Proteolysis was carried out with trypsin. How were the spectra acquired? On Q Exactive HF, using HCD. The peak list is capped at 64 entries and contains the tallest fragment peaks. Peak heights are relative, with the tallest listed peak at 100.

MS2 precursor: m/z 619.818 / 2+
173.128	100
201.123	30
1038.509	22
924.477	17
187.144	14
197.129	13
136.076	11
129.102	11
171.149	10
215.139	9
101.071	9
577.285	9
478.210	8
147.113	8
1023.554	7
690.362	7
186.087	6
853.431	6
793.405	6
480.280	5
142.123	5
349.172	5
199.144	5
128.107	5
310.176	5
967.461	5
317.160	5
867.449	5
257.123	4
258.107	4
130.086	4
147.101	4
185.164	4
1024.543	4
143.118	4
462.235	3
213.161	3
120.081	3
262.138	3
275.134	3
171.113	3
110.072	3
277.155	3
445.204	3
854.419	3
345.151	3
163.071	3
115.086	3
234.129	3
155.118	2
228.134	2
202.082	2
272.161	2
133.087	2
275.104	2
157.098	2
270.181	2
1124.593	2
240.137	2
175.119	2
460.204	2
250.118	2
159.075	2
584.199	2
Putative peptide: TVANYLVESDK - firm, 99%
Formula: C54H87N13O20
Cleavages seen: 9 of 10
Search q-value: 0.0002
Matched peaks: 129.102 (y1-H2O) | 130.086 (y1-NH3) | 136.076 (imm Y) | 143.118 (int. VA-CO) | 147.113 (y1) | 171.113 (int. VA) | 173.128 (a2) | 185.164 (int. LV-CO) | 186.087 (int. AN) | 201.123 (b2) | 213.161 (int. LV) | 262.138 (y2) | 272.161 (b3) | 277.155 (int. YL) | 349.172 (y3) | 460.204 (y4-H2O) | 462.235 (int. ANYL) | 478.210 (y4) | 577.285 (y5) | 690.362 (y6) | 853.431 (y7) | 1038.509 (y9)